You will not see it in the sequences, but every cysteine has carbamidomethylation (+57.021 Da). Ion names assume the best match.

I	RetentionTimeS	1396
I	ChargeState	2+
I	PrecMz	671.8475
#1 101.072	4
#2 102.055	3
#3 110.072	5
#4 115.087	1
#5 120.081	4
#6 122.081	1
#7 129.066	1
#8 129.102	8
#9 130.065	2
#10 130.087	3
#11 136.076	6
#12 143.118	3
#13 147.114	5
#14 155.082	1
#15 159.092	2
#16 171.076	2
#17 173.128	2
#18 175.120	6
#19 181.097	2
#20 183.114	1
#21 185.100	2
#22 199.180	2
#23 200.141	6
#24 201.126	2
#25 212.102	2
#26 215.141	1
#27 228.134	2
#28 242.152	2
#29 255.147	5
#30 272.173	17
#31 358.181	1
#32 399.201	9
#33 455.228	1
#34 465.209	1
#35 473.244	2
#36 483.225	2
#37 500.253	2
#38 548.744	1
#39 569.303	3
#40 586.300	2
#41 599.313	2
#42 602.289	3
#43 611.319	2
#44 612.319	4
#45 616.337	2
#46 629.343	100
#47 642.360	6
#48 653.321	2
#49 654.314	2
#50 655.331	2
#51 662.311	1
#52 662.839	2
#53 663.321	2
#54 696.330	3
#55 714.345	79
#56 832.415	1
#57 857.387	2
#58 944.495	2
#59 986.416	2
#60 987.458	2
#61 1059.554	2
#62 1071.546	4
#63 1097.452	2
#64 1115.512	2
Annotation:
175.120 → y1
272.173 → y2
629.343 → y5
944.495 → y8
399.201 → b3
500.253 → b4
599.313 → b5
714.345 → b6
255.147 → y2-NH3
612.319 → y5-NH3
483.225 → b4-NH3
696.330 → b6-H2O
662.839 → p-H2O++
173.128 → internal TV-CO
183.114 → internal TV-H2O
201.126 → internal TV
455.228 → internal PPYP
136.076 → immonium Y
Rank 1: (+27.99)-RVDTVDPPYPR
ID confidence: 0.85
Other possibilities: anything else (confidence 0.15)
Calculated monoisotopic mass: 1341.6677 Da
Precursor error: +9.5 ppm
Share of listed intensity explained: 69%
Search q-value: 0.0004
Protein: Vitronectin (VTN, P04004)
Position in protein: 453-463
Protein's organism: Homo sapiens
Observed mass: 1341.680 Da

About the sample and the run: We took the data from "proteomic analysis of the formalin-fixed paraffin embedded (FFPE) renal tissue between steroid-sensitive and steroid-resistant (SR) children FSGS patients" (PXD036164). Species of origin: Homo sapiens. Sample details: material: kidney biopsy, formalin-fixed paraffin-embedded; clinical group: focal segmental glomerulosclerosis (children). The sample was digested using trypsin. Fragmentation: HCD; instrument: Q Exactive HF.